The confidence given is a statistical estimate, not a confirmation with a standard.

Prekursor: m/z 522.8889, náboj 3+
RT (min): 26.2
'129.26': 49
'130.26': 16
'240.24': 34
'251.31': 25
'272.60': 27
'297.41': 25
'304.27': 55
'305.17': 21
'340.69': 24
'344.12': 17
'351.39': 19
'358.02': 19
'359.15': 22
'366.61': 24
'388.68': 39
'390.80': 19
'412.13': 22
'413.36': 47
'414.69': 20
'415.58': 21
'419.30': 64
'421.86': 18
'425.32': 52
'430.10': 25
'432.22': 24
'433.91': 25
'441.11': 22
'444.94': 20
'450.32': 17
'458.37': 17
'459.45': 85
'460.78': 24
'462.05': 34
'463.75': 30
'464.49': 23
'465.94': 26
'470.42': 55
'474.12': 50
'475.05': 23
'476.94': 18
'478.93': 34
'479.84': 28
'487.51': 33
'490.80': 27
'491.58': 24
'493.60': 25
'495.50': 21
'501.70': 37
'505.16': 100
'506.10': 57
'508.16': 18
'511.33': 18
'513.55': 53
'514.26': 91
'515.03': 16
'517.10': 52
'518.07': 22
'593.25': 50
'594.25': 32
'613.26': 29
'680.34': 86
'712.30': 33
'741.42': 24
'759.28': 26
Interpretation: EKEDEQQSSSDER, 0.99
Formula: C59H95N19O31 | Monoisotopic mass: 1565.6441 Da | Error: +0.5 ppm | Matched intensity: 20% | Bonds covered: 5 of 12 | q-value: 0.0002 | Source protein: Transient receptor potential cation channel subfamily M member 1 (Trpm1, Q2TV84) | Location: 1214-1226 | Species: Mus musculus | Measured neutral mass: 1565.645 Da | Order not fixed by the main ion series: E1-Q6, E12-R13
Marked peaks:
'129.26': 49 "none"
'130.26': 16 "none"
'240.24': 34 "none"
'251.31': 25 "none"
'272.60': 27 "none"
'297.41': 25 "y5++"
'304.27': 55 "y2+"
'305.17': 21 "none"
'340.69': 24 "y6++"
'344.12': 17 "none"
'351.39': 19 "none"
'358.02': 19 "none"
'359.15': 22 "a3+"
'366.61': 24 "none"
'388.68': 39 "none"
'390.80': 19 "none"
'412.13': 22 "none"
'413.36': 47 "none"
'414.69': 20 "none"
'415.58': 21 "none"
'419.30': 64 "y3+"
'421.86': 18 "none"
'425.32': 52 "none"
'430.10': 25 "none"
'432.22': 24 "none"
'433.91': 25 "none"
'441.11': 22 "none"
'444.94': 20 "none"
'450.32': 17 "none"
'458.37': 17 "none"
'459.45': 85 "none"
'460.78': 24 "none"
'462.05': 34 "none"
'463.75': 30 "none"
'464.49': 23 "none"
'465.94': 26 "none"
'470.42': 55 "none"
'474.12': 50 "none"
'475.05': 23 "none"
'476.94': 18 "none"
'478.93': 34 "none"
'479.84': 28 "none"
'487.51': 33 "none"
'490.80': 27 "none"
'491.58': 24 "none"
'493.60': 25 "none"
'495.50': 21 "none"
'501.70': 37 "none"
'505.16': 100 "none"
'506.10': 57 "none"
'508.16': 18 "none"
'511.33': 18 "none"
'513.55': 53 "none"
'514.26': 91 "none"
'515.03': 16 "none"
'517.10': 52 "precursor-H2O+++"
'518.07': 22 "none"
'593.25': 50 "y5+"
'594.25': 32 "none"
'613.26': 29 "b5-H2O+"
'680.34': 86 "y6+"
'712.30': 33 "none"
'741.42': 24 "none"
'759.28': 26 "b6+"

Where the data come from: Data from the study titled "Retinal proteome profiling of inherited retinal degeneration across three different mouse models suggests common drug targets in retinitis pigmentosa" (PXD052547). The sample material stems from Mus musculus. The sample: material: retina; genotype: RhoP23H/WT heterozygous; health: retinitis pigmentosa model (autosomal dominant). Cleavage enzyme: trypsin. MS instrument: Orbitrap Fusion Lumos | fragmentation: HCD. Fragment tolerance: 0.5 m/z.